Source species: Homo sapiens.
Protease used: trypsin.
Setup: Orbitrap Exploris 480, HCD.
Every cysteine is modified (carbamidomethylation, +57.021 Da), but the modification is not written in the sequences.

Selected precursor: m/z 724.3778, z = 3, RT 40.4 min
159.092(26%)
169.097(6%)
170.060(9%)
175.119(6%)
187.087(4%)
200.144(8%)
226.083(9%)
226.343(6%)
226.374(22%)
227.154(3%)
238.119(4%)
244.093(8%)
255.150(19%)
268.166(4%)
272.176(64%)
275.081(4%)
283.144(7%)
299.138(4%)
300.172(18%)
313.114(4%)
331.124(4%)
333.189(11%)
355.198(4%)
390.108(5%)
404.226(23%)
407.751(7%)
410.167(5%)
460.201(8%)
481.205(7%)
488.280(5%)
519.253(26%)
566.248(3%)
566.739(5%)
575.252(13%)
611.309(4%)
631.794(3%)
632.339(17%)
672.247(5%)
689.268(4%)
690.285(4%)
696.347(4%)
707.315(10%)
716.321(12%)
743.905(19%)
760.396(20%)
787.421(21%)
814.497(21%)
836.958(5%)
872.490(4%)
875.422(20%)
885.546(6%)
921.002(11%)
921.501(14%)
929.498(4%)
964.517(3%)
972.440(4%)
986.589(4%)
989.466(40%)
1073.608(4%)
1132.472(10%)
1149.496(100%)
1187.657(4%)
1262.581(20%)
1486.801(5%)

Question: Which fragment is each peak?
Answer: 175.12 [y1 +R] | 272.18 [y2 +P] | 814.50 [y7] | 407.75 [y7++] | 885.55 [y8 +A] | 986.59 [y9 +T] | 1073.61 [y10 +S] | 1187.66 [y11 +N] | 1486.80 [y14 +PTT] | 743.91 [y14++] | 787.42 [y15++ +S] | 836.96 [y16++ +V] | 921.00 [y18++ +PA] | 964.52 [y19++ +S] | 244.09 [b2 +EN] | 331.12 [b3 +S] | 255.15 [y2-NH3] | 226.08 [b2-H2O] | 313.11 [b3-H2O] | 410.17 [b4-H2O] | 481.21 [b5-H2O] | 268.17 [PAV internal] | 299.14 [NSP internal] | 355.20 [SPAV internal] | 921.50 [y18++ iso1]

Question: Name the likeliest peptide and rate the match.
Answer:
* ENSPAVSPTTNSTAPFGLKPR | high
Further peaks fit a co-eluting peptide: WLCNDQIDAGTR [z=2] - 300.17 [b2] | 333.19 [y3] | 404.23 [y4] | 460.20 [b3] | 519.25 [y5] | 632.34 [y6] | 689.27 [b5] | 760.40 [y7] | 875.42 [y8] | 989.47 [y9] | 1149.50 [y10] | 1262.58 [y11]